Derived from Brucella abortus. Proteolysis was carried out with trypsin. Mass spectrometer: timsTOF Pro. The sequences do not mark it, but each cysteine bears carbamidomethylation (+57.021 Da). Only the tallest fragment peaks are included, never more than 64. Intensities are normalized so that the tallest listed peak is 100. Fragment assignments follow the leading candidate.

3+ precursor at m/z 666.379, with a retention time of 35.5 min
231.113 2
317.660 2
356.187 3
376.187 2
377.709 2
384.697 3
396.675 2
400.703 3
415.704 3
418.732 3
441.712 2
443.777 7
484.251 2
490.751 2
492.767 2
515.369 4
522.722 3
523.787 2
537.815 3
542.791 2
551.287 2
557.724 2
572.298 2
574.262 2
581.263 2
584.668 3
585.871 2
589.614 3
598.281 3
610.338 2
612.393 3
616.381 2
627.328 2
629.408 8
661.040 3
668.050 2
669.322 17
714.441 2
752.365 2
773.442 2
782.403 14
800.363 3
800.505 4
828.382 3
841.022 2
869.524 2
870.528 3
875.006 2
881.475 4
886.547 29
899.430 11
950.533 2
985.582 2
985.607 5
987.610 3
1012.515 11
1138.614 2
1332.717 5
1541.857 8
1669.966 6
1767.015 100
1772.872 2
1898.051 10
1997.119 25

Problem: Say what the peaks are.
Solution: [(515.369, "y4+"), (629.408, "y5+"), (886.547, "y8+"), (443.777, "y8++"), (985.607, "y9+"), (1541.857, "y14+"), (1669.966, "y15+"), (1767.015, "y16+"), (1898.051, "y17+"), (231.113, "b2+"), (828.382, "b7+"), (899.430, "b8+"), (1012.515, "b9+"), (869.524, "y8-NH3+"), (875.006, "y16-H2O++"), (441.712, "b8-NH3++"), (1997.119, "parent+"), (598.281, "PKDEQ internal"), (669.322, "PKDEQA internal")]

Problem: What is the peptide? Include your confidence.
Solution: VMPKDEQALVSGINIVKR
Probability: 99%

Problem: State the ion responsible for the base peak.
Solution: m/z 1767.015 is identified as y16+, representing the last 16 residues (PKDEQALVSGINIVKR), charge 1+.

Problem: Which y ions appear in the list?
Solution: y4, y5, y8, y9, y14, y15, y16 and y17.